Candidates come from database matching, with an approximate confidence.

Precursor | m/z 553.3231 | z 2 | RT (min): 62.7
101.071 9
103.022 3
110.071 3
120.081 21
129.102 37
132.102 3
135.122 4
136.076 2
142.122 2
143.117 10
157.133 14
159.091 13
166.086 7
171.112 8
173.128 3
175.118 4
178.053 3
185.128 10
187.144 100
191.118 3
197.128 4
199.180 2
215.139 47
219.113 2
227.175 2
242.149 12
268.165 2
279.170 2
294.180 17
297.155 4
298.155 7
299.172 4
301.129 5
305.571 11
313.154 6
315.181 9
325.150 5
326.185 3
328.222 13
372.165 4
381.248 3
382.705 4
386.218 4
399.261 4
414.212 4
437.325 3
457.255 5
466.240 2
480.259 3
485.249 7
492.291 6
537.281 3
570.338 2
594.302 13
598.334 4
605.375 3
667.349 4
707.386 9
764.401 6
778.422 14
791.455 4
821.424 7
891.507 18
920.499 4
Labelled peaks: y1 at 166.086; y2 at 294.180; y3 at 480.259; y4 at 537.281; y5 at 594.302; y6 at 707.386; y7 at 778.422; y8 at 891.507; b2 at 215.139; b3 at 328.222; b4 at 399.261; b2-H2O at 197.128; b4-H2O at 381.248; a2 at 187.144; IG-CO internal at 143.117; LA-CO internal at 157.133; IG internal at 171.112; LA internal at 185.128; LL-CO internal at 199.180; LL internal at 227.175; AIG internal at 242.149; AIGG internal at 299.172; GGW internal at 301.129; WK internal at 315.181; IGGW internal at 414.212; F immonium at 120.081; W immonium at 159.091
Hits:
  TLLAIGGWKF [99%]
Elemental formula: C55H84N12O12
Error: -1.4 ppm
Intensity explained: 66%
Cleavages seen: 8 of 9
Measured neutral mass: 1104.632 Da

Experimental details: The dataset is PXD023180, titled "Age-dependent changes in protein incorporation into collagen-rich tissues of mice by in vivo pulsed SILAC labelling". Sample source (organism): Mus musculus. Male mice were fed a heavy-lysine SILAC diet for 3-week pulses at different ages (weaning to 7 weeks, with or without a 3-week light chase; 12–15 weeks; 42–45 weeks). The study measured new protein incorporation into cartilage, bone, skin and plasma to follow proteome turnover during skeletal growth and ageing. Recorded for this sample: treatment: pulsed SILAC heavy lysine diet. Cleaved with trypsin. Frag. method: HCD.